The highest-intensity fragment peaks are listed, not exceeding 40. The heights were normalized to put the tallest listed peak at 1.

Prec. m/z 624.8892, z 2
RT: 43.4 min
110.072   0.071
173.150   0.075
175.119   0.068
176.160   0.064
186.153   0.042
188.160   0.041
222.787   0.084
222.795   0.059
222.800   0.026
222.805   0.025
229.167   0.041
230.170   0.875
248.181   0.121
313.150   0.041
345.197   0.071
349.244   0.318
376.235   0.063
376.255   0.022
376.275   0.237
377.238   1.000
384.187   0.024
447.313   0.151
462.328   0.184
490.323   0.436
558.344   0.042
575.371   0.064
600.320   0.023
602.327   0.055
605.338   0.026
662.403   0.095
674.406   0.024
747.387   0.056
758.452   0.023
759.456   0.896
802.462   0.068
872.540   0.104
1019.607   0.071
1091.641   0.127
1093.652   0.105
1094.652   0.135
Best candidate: [+229.1629]-FIPSQAK[+229.1629]
Match confidence: high
Could also be: none
Precursor error: -0.4 ppm
Share of listed intensity explained: 75%
Cleavages seen: 6 of 6
Measured neutral mass: 1247.764 Da
Order taken from the database: none
Peak annotations:
mz,ion
377.238,b1
759.456,y5
230.170,tag ion
490.323,b2
349.244,a1
376.275,y1
462.328,a2
447.313,y2
872.540,y6
662.403,y4
802.462,b5
575.371,y3
558.344,y3-NH3
313.150,int(PSQ)
384.187,int(PSQA)
674.406,b4

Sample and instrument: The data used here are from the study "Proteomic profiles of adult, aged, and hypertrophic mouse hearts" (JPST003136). Organism of origin: Mus musculus. Left ventricles homogenized and sonicated, trypsin digested, TMT 10-plex labelled, high-pH reversed-phase fractionated; nanoLC on Easy-nLC, 120 min gradient, Q-Exactive HF DDA top 15. Recorded for this sample: strain: C57BL/6J; material: heart left ventricle. The sample was digested using trypsin. The technique used to fragment the peptides was HCD.